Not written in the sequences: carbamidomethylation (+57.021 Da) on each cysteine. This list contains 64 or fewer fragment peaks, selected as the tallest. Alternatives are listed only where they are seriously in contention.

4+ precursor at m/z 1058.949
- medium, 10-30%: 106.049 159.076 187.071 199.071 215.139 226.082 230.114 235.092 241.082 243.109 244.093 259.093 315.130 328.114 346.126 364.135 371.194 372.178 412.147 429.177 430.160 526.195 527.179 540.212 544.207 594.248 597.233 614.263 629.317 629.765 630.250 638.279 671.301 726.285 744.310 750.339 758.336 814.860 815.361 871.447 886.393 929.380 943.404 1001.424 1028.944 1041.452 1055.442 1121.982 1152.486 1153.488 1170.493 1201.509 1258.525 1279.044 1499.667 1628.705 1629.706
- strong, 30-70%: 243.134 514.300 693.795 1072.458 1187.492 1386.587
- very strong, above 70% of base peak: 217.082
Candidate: AENEGEKQDADAQLEGENQNADAQLEGENQDADTQLEES 0.90
PTMs: none
Elemental formula: C166H258N50O80
Monoisotopic mass: 4231.7657 Da
Backbone bonds with an ion: 14 of 38
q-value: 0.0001
Protein match: RRM domain-containing protein (KIW84_023984, A0A9D4YED9)
Protein's organism: Pisum sativum
Neutral mass: 4231.767 Da
Assigned peaks: 106.05 is y1+, 159.08 is int EG-CO, 187.07 is int EG, 215.14 is int LE-CO, 217.08 is y2-H2O+, 226.08 is int EN-H2O, 230.11 is int TQ, 235.09 is y2+, 241.08 is int EE-H2O, 243.11 is int NQ, 243.13 is int LE, 244.09 is int EN, 259.09 is int EE, 315.13 is b3+, 346.13 is y3-H2O+, 364.14 is y3+, 371.19 is int QLE, 372.18 is int LEE, 429.18 is int GENQ, 430.16 is int ENEG, 594.25 is b11++, 629.77 is b12++, 693.80 is b13++, 750.34 is b14++, 758.34 is b7+, 814.86 is b15++, 815.36 is b15++ iso1, 886.39 is b8+, 1001.42 is b9+, 1028.94 is b19++, 1055.44 is b10-NH3+, 1072.46 is b10+, 1170.49 is b22-NH3++, 1187.49 is b11+, 1258.53 is b12+, 1386.59 is b13+, 1499.67 is b14+, 1628.71 is b15+, 1629.71 is b15+ iso1

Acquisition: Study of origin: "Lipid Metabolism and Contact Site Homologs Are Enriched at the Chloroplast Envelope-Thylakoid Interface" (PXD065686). Species sampled: Lathyrus oleraceus. Sample conditions: material: chloroplast membrane fraction; extract: sucrose gradient membrane fraction, in-gel tryptic digest. Protein cleavage by trypsin. Acquisition was done on Orbitrap Eclipse.